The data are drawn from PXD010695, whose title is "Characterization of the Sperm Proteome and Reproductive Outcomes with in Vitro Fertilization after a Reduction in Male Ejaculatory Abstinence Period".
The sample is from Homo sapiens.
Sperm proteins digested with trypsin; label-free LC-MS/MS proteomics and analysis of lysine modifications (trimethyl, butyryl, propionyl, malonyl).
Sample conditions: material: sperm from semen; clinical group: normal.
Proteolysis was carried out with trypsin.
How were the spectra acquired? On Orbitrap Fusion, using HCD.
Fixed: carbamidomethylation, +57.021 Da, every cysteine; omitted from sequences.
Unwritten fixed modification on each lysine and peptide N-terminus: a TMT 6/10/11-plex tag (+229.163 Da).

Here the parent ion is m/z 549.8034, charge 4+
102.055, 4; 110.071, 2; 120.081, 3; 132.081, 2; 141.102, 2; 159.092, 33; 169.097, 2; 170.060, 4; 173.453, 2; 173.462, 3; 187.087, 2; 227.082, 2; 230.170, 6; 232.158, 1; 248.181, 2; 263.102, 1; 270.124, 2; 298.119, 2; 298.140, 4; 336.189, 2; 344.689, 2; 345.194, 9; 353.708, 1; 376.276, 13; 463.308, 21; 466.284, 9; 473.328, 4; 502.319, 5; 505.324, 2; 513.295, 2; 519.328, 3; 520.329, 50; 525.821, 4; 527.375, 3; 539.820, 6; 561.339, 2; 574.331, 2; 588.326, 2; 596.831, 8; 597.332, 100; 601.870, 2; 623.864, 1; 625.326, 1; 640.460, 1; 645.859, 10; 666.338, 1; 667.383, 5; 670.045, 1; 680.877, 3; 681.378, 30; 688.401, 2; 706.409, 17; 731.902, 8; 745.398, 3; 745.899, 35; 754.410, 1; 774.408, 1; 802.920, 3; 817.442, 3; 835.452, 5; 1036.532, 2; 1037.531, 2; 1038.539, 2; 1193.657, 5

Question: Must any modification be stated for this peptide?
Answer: No modification to report.

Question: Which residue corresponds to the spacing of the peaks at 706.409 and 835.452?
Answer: With a residue mass of 129.043, glutamate (E) matches the gap of 129.043.

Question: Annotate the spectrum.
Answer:
m/z 376.28: y1
m/z 463.31: y2
m/z 232.16: y2++
m/z 520.33: y3
m/z 706.41: y4
m/z 353.71: y4++
m/z 835.45: y5
m/z 466.28: b4++
m/z 539.82: b5++
m/z 1193.66: b6
m/z 597.33: b6++
m/z 645.86: b7++
m/z 681.38: b8++
m/z 745.90: b9++
m/z 502.32: y3-H2O
m/z 688.40: y4-H2O
m/z 345.19: y4-NH3++
m/z 817.44: y5-H2O
m/z 588.33: b6-H2O++
m/z 141.10: internal PA-CO
m/z 169.10: internal PA
m/z 263.10: internal FD
m/z 298.14: internal PAE
m/z 102.06: imm. E
m/z 120.08: imm. F
m/z 159.09: imm. W
m/z 230.17: whole tag

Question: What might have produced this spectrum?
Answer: EKTNFDPAEWGSK (prob. 99%)

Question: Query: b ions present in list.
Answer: b4, b5, b6, b7, b8 and b9.